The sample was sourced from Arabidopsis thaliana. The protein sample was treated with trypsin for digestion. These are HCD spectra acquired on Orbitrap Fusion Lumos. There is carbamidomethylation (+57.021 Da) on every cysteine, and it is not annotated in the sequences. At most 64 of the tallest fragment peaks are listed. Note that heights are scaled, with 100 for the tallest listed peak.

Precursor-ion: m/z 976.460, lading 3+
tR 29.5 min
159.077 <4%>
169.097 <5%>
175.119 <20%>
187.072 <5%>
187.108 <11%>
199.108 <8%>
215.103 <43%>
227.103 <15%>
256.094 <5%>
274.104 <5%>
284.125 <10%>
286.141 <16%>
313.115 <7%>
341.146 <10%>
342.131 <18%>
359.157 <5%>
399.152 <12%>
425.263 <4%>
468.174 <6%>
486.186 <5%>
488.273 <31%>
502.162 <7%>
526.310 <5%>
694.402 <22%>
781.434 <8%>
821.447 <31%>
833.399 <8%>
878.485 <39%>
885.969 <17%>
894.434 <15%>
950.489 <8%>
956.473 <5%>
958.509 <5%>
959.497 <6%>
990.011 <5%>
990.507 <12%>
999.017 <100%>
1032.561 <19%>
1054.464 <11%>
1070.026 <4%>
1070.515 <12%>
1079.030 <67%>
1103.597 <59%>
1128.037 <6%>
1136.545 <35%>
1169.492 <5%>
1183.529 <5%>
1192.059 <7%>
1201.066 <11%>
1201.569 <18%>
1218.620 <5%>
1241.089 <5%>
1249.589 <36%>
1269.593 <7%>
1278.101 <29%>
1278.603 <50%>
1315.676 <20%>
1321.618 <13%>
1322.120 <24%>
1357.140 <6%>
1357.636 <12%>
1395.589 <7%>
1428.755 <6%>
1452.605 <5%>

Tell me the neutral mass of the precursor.
From (m/z − 1.00728) × 3 we get 2926.358 Da.

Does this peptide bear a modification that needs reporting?
No, none to report.

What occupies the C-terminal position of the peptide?
Arginine, written R.

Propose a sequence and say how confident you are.
VDASGPEDCPEEGRLPDAGPPSPATHLR [99%]

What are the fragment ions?
AS internal = 159.08; PA internal = 169.10; y1 = 175.12; DA internal = 187.07; a2 = 187.11; PE-28 internal = 199.11; b2 = 215.10; PE internal = 227.10; DAS-18 internal = 256.09; DAS internal = 274.10; GPE internal = 284.13; b3 = 286.14; PDAG internal = 341.15; PED internal = 342.13; GPED internal = 399.15; y3 = 425.26; y9^2 = 488.27; PEDC internal = 502.16; y4 = 526.31; y6 = 694.40; y7 = 781.43; y16^2 = 821.45; y8 = 878.49; y17^2 = 885.97; y18^2 = 950.49; y9-17 = 958.51; y19-18^2 = 990.01; y19-17^2 = 990.51; y19^2 = 999.02; y10 = 1032.56; y20-18^2 = 1070.03; y20-17^2 = 1070.52; y20^2 = 1079.03; y11 = 1103.60; y21-17^2 = 1128.04; y21^2 = 1136.55; y22-18^2 = 1192.06; y22^2 = 1201.07; y22^2 iso1 = 1201.57; y12 = 1218.62; y23-17^2 = 1241.09; y23^2 = 1249.59; y24-17^2 = 1269.59; y24^2 = 1278.10; y24^2 iso1 = 1278.60; y13 = 1315.68; y25^2 = 1321.62; y25^2 iso1 = 1322.12; y26^2 = 1357.14; y26^2 iso1 = 1357.64; y14 = 1428.76

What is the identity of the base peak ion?
m/z 999.017 is identified as y19^2, representing the last 19 residues (PEEGRLPDAGPPSPATHLR), charge 2+.